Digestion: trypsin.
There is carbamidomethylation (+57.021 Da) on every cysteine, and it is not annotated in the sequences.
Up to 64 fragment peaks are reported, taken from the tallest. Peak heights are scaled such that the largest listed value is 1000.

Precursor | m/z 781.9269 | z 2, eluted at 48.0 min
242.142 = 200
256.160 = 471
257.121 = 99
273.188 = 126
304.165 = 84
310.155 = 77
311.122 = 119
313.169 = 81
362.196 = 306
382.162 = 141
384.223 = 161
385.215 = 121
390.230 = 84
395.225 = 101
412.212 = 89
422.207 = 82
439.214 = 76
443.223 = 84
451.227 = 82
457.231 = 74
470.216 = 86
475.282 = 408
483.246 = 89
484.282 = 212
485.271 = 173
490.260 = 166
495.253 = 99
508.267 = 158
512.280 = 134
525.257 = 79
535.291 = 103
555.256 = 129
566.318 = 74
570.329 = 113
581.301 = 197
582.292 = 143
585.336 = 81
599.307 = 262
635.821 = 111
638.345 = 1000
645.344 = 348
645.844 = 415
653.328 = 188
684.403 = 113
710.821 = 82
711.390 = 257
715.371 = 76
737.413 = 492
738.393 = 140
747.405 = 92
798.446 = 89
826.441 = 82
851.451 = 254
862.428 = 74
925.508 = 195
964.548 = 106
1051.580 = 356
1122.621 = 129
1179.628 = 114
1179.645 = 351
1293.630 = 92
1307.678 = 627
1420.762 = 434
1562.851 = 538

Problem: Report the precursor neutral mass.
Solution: M = (m/z − 1.00728) × 2 = 1561.839 Da.

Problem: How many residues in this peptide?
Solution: Peptide length = 15 residues.

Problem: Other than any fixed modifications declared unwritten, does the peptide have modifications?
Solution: No modifications to list.

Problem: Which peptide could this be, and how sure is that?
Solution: AALQGASLNVYINTK (confidence 99%)

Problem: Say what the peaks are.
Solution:
y5	638.35
y12	1307.68
parent	1562.85
y6	737.41
y13	1420.76
y12-NH3(2+)	645.84
y4	475.28
y9	1051.58
y11	1179.65
y12-H2O(2+)	645.34
b7	599.31
y7	851.45
a6	484.28
b7-H2O	581.30
b10	925.51
LNVY internal	490.26
b4	384.22
b7-NH3	582.29
b6	512.28
y10	1122.62
y8	964.55
QGA internal	257.12
b6-NH3	495.25
a9	798.45
b9	826.44

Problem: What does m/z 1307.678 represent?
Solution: m/z 1307.678 corresponds to y12, i.e. the last 12 residues (QGASLNVYINTK), charge 1+.

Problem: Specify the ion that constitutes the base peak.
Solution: That's y5 at m/z 638.345, in other words the last 5 residues (YINTK), charge 1+.

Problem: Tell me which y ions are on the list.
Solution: y4, y5, y6, y7, y8, y9, y10, y11, y12 and y13.

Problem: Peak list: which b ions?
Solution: b4, b6, b7, b9 and b10.